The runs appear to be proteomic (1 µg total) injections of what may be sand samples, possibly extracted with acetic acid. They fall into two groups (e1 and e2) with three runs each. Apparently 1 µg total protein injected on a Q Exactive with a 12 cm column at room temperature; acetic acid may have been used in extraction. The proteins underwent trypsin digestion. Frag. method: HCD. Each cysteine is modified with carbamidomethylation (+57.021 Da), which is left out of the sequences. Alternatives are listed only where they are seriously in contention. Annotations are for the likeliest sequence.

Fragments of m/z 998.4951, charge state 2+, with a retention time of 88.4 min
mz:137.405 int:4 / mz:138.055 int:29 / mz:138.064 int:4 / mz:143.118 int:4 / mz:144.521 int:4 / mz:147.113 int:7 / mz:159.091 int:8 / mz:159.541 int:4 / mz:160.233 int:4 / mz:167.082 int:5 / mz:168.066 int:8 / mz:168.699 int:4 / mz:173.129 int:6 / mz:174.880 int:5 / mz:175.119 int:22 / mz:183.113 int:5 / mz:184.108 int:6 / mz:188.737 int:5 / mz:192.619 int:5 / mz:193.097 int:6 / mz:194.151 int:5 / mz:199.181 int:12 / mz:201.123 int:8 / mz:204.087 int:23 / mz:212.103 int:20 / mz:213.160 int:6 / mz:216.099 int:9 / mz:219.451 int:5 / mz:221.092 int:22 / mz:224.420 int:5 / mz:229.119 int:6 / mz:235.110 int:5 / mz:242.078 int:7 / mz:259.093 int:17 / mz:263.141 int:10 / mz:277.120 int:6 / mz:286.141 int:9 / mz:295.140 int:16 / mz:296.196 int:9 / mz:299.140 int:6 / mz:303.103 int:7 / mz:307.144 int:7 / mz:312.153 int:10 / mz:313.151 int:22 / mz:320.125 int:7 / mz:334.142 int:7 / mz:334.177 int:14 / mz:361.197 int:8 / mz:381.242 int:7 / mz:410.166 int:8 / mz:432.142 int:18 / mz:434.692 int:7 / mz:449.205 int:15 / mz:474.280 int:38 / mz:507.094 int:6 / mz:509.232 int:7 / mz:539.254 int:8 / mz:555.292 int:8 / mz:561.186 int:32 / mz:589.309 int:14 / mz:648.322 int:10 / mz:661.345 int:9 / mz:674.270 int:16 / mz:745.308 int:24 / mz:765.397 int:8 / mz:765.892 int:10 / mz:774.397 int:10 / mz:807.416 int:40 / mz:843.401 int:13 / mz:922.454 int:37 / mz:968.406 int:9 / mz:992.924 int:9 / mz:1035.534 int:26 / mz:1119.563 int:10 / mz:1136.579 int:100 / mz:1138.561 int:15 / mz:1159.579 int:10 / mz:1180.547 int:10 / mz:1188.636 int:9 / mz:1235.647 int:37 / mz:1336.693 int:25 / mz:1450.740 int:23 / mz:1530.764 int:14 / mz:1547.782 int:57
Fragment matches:
175.119 → y1+
361.197 → y2+
474.280 → y3+
589.309 → y4+
807.416 → y6+
922.454 → y7+
1035.534 → y8+
1136.579 → y9+
1235.647 → y10+
1336.693 → y11+
1450.740 → y12+
1547.782 → y13+
774.397 → y13++
221.092 → b2+
334.177 → b3+
449.205 → b4+
1119.563 → y9-NH3+
1530.764 → y13-NH3+
765.397 → y13-H2O++
765.892 → y13-NH3++
843.401 → b8-NH3+
193.097 → a2+
173.129 → int TV-CO
183.113 → int TV-H2O
184.108 → int PN-CO
201.123 → int TV
212.103 → int PN
216.099 → int NT
229.119 → int LD
286.141 → int GLD
295.140 → int PNT-H2O
313.151 → int PNT
334.142 → int DFA
159.091 → immonium W
Leading candidate: YGLDPNTVTLDFADIWR (99%)
Modified residues: none
Chemical formula: C92H134N22O28
Calculated mass: 1994.9738 Da
Bond coverage: 14 of 16